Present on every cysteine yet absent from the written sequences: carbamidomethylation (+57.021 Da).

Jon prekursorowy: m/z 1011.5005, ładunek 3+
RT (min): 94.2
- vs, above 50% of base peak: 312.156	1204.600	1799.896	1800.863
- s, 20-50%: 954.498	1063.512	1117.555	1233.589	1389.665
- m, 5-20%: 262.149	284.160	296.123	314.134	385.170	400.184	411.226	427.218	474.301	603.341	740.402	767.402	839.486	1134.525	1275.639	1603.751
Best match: APSELSSLYDAVPVDVNASYDVHEVISR, confident
Formula: C133H206N34O47
Theoretical neutral mass: 3031.4775 Da
Mass error: +0.7 ppm
Bonds covered: 15 of 27
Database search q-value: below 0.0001
Neutral mass: 3031.480 Da
Order taken from the database: A1-E4, L5-D10, P13-V14, D15-V16, V25-I26, S27-R28
What each peak is: y2+ 262.149 | PSE-H2O internal 296.123 | PVD internal 312.156 | PSE internal 314.134 | b4+ 385.170 | DVNA internal 400.184 | PSEL internal 427.218 | y4+ 474.301 | y5+ 603.341 | y6+ 740.402 | b8-H2O+ 767.402 | y7+ 839.486 | y8+ 954.498 | b10+ 1063.512 | y9+ 1117.555 | b11+ 1134.525 | y10+ 1204.600 | b12+ 1233.589 | y11+ 1275.639 | y12+ 1389.665 | y14+ 1603.751 | y16+ 1799.896

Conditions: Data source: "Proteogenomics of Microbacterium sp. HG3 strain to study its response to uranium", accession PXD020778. The biological material was derived from Microbacterium sp. Conditions of this sample: strain: HG3. Digestion protease: trypsin. Measurements were performed with Q Exactive HF as the instrument.